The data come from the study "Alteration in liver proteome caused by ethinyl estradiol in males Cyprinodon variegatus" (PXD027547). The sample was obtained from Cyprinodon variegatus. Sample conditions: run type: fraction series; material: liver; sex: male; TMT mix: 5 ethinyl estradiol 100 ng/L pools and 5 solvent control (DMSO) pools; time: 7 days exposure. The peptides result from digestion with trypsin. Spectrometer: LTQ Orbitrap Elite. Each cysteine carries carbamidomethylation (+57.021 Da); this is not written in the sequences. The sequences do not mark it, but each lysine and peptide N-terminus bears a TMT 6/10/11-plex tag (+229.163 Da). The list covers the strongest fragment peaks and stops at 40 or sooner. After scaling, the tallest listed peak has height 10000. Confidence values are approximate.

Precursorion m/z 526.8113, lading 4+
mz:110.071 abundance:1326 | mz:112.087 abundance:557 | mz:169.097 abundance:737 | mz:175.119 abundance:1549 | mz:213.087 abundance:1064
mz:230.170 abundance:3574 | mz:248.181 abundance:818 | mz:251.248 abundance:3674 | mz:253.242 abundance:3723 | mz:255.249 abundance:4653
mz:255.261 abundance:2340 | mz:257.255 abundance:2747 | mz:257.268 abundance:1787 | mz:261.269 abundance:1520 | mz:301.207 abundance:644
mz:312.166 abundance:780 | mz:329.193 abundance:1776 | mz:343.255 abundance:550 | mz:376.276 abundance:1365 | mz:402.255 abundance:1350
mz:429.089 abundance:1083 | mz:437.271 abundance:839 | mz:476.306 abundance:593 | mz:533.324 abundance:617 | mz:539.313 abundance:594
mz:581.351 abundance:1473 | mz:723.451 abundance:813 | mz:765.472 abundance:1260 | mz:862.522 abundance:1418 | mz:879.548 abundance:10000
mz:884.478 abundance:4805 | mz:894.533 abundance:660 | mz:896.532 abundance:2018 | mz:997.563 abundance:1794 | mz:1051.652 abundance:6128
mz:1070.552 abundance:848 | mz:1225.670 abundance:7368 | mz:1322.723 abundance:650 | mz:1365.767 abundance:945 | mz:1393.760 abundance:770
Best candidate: ATNRPDIIDPAILRPGR, probability 0.99
Modifications: only the fixed ones
Elemental formula: C89[13C]4H159N28[15N]O26
Theoretical neutral mass: 2103.2116 Da
Explained intensity: 52%
Backbone bonds with an ion: 9 of 16
Measured neutral mass: 2103.216 Da
Residues whose order the peaks leave open: N3-D6, I8-D9, I12-R14, P15-G16
Identified fragments:
112.087: imm. R-NH3
169.097: PA internal
175.119: y1
213.087: PD internal
230.170: whole tag
301.207: b1
312.166: y3-NH3
329.193: y3
402.255: b2
581.351: y5-NH3
765.472: y7-NH3
862.522: y8-NH3
879.548: y8
884.478: b6
997.563: b7
1225.670: b9
1322.723: b10
1365.767: a11
1393.760: b11